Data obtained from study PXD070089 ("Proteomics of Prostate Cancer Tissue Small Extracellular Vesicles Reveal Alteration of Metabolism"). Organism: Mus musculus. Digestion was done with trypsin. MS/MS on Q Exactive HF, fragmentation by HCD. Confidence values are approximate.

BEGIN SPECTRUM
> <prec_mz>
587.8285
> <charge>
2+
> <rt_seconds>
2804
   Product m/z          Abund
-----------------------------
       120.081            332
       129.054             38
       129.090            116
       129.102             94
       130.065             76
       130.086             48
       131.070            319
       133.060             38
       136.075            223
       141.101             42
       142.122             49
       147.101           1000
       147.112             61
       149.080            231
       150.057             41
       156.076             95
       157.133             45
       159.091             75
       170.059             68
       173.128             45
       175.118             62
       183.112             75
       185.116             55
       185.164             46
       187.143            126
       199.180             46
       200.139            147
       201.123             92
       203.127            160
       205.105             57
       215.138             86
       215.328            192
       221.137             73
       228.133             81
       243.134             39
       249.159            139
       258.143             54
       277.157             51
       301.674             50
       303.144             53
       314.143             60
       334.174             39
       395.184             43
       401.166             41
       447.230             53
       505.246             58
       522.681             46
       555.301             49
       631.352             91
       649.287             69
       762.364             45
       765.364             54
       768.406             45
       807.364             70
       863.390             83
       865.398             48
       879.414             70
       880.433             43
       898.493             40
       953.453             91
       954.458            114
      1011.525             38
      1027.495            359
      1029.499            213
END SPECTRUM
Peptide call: no confident match
Measured neutral mass: 1173.642 Da